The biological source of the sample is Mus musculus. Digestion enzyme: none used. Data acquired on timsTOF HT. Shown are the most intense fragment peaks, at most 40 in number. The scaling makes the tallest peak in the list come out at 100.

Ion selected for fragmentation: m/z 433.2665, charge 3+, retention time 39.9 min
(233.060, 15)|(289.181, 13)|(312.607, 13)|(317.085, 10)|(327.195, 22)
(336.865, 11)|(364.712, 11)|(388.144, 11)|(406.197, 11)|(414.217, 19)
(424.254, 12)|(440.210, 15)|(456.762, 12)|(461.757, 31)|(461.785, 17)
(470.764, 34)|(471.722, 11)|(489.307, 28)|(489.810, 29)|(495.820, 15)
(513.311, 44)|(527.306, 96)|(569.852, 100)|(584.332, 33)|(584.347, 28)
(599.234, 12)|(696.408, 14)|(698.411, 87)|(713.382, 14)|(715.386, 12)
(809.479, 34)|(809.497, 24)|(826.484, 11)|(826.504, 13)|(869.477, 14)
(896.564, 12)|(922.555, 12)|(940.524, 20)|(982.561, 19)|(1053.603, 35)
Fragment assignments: 489.307 = y4, 527.306 = b4, 584.332 = b5, 809.479 = b7, 940.524 = b8, 470.764 = b8²⁺, 1053.603 = b9, 461.757 = b8-H2O²⁺, 414.217 = internal GPKM
ID: LARWGPKMLLL
Conf.: confident
Chemical formula: C62H104N16O12S
Calculated mass: 1296.7740 Da
Error: +2.8 ppm
Matched intensity: 34%
Source protein: Lysosomal alpha-mannosidase (Man2b1, O09159)
Measured neutral mass: 1296.778 Da
Residues the ladder does not order: L1-W4, P6-K7